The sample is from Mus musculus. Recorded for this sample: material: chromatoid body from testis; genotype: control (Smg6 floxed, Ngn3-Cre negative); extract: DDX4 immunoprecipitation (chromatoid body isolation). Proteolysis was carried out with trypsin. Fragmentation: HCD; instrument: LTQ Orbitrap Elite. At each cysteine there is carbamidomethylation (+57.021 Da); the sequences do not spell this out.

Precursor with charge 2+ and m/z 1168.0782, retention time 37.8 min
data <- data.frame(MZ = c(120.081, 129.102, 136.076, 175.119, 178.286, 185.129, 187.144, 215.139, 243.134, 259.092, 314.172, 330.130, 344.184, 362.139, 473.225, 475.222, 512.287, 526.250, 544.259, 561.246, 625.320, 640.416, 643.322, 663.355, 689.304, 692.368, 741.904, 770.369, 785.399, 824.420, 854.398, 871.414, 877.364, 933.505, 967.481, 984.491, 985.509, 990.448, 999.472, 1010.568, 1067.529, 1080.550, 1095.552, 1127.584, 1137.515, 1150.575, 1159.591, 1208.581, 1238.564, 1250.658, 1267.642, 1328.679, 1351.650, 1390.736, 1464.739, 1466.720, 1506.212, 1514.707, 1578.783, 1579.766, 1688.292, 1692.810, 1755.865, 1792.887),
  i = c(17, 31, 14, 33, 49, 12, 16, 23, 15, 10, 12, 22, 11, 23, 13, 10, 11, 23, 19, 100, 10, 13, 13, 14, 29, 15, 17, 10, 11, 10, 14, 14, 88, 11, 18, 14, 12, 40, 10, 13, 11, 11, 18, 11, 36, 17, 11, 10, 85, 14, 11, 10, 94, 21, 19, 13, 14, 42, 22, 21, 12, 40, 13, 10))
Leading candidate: TLEEAVNNIITFLGMQPCER [99%]
PTMs: only the fixed ones
Molecular formula: C100H163N27O33S2
Theoretical neutral mass: 2334.1348 Da
Intensity explained: 61%
Protein: Coatomer subunit gamma-2 (Copg2, Q9QXK3)
Protein positions: 793-812
Taxon: Mus musculus
Precursor neutral mass: 2334.142 Da
Residues the ladder does not order: T1-L2, G14-M15, P17-E19
Assigned peaks: 561.246 [y4] | 1351.650 [y11] | 877.364 [y7] | 1238.564 [y10] | 990.448 [y8] | 1692.810 [y14] | 1137.515 [y9] | 175.119 [y1] | 689.304 [y5] | 526.250 [b5-H2O] | 215.139 [b2] | 1578.783 [y13] | 330.130 [internal-EEA] | 544.259 [b5] | 1464.739 [y12] | 967.481 [b9-NH3] | 120.081 [imm. F] | 187.144 [a2] | 243.134 [internal-LE] | 871.414 [b8] | 854.398 [b8-NH3] | 984.491 [b9] | 473.225 [b4] | 643.322 [b6] | 1080.550 [b10-NH3] | 344.184 [b3] | 259.092 [internal-EE] | 1328.679 [b12-NH3] | 625.320 [b6-H2O]